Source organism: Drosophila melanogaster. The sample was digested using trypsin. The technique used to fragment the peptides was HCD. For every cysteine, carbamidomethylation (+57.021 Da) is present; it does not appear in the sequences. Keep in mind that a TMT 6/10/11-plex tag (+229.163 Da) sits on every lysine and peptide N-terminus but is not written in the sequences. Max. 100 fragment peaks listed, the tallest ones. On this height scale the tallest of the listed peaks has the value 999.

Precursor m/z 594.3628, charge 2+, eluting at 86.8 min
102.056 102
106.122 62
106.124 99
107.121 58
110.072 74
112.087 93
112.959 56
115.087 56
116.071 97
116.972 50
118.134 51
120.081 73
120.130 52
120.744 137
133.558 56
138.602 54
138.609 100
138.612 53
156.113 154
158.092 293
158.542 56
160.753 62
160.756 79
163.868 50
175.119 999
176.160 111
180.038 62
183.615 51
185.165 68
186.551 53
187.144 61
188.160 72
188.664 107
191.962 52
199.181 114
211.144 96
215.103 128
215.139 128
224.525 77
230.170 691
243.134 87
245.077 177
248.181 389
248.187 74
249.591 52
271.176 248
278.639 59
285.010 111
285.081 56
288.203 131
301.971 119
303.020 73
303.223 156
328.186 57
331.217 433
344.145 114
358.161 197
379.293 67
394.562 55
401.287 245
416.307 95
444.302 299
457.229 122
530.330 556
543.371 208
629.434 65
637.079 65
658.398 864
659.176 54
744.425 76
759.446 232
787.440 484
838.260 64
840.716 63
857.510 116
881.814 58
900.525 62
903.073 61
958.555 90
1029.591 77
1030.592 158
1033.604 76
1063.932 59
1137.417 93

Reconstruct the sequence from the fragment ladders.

The 2+ precursor ion, m/z 594.3628, has neutral mass 1186.711 Da.

Series: y; read from: C-terminus; start: water plus a proton (19.018):
y1 175.119: +156.101 = R
y2 288.203: +113.084 = L/I
y3 401.287: +113.084 = L/I
y4 530.330: +129.043 = E
y6 744.425: +214.095 = possibly D + V
y7 857.510: +113.085 = L/I
Last y ion to MH+: 330.21 = T with the terminal +229.16

We read the b series from the N-terminus, starting from a proton (1.007):
b1 331.217: +330.210 = T with the terminal +229.16
b2 444.302: +113.085 = L/I
b3 543.371: +99.069 = V
b4 658.398: +115.027 = D
b5 787.440: +129.042 = E
b6 900.525: +113.085 = L/I
The gap from the last b ion to the whole peptide (MH+, less water) is 269.18, which corresponds to possibly L/I + R

Calculated mass 1186.712 Da; matched peptide TIVDELLR. Note that the steps do not separate L from I.

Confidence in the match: secure
Matched peaks:
175.119 y1
288.203 y2
401.287 y3
530.330 y4
744.425 y6
857.510 y7
331.217 b1
444.302 b2
543.371 b3
658.398 b4
787.440 b5
900.525 b6
158.092 y1-17
271.176 y2-17
303.223 a1
416.307 a2
759.446 a5
215.103 VD internal
215.139 EL-28 internal
243.134 EL internal
245.077 DE internal
328.186 IVD internal
344.145 VDE internal
358.161 DEL internal
457.229 IVDE internal
102.056 immonium E
112.087 immonium R-17
230.170 whole tag